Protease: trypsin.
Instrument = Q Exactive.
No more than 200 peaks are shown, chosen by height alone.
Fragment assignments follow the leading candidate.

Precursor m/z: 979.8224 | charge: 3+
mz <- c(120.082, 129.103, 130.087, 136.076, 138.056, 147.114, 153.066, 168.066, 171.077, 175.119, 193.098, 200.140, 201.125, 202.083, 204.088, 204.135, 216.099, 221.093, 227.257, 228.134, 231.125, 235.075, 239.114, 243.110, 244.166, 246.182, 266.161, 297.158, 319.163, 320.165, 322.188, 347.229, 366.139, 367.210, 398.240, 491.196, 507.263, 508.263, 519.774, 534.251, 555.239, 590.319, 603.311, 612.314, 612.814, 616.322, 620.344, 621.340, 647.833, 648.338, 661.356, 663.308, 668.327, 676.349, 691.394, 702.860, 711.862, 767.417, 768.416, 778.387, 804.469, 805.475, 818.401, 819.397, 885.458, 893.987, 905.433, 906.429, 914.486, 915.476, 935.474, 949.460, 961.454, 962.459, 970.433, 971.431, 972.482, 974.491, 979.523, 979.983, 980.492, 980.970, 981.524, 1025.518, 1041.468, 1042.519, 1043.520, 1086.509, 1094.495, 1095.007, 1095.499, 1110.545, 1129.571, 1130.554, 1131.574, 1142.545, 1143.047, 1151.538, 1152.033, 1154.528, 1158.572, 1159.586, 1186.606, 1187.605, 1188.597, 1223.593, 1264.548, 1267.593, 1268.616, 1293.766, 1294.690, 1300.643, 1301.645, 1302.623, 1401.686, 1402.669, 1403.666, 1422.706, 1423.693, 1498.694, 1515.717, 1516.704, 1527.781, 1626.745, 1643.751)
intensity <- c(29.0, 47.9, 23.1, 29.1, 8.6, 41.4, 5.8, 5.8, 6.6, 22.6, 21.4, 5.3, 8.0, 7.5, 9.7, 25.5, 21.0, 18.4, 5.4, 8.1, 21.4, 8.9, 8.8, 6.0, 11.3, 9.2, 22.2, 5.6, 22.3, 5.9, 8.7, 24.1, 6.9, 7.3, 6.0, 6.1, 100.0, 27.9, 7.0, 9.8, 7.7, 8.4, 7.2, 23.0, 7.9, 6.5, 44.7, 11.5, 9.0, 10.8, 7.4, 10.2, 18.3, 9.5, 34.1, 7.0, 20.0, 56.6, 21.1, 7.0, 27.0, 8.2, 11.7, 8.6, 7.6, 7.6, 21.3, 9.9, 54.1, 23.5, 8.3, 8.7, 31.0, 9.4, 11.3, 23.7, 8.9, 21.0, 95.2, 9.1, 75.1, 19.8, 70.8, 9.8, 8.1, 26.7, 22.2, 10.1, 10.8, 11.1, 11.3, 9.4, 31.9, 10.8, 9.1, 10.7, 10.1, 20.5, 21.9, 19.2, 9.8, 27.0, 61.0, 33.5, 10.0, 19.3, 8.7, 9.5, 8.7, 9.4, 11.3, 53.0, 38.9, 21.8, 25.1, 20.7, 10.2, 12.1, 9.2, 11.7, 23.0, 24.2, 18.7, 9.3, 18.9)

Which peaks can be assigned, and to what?
y1 at 147.114; y2 at 246.182; y3 at 347.229; y4 at 507.263; y5 at 620.344; y6 at 767.417; y7 at 914.486; y8 at 1042.519; y9 at 1129.571; y10 at 1186.606; y11 at 1300.643; y12 at 1401.686; y13 at 1515.717; b2 at 266.161; b3 at 367.210; b7 at 691.394; b8 at 804.469; b10++ at 519.774; b12++ at 612.314; b13++ at 647.833; b14++ at 676.349; b15 at 1422.706; b15++ at 711.862; y1-H2O at 129.103; y1-NH3 at 130.087; y5-NH3 at 603.311; y8-NH3 at 1025.518; y13-NH3 at 1498.694; y15-NH3 at 1626.745; b15-H2O++ at 702.860; int(LS) at 201.125; int(NT) at 216.099; int(SM[Oxidation]) at 235.075; int(HT) at 239.114; int(NAG) at 243.110; Imm-F at 120.082; y4 13C at 508.263; b12++ 13C at 612.814; b13++ 13C at 648.338; y6 13C at 768.416; b8 13C at 805.475; y8 13C at 1043.520; y10 13C at 1187.605; y11 13C at 1301.645

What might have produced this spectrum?
KHTGPGILSM[Oxidation]ANAGANTNGSQFFIC[Carbamidomethyl]TVK 99%

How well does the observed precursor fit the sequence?
The theoretical m/z is 979.8164, which gives an error of +6.1 ppm.

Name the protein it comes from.
Peptidyl-prolyl cis-trans isomerase CYP19-2 (CYP19-2, Q9SKQ0), residues 99 to 126; the same sequence is also encoded elsewhere (other genes: 2).

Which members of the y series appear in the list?
y1, y2, y3, y4, y5, y6, y7, y8, y9, y10, y11, y12 and y13.

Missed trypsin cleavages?
Missed after K1; count 1.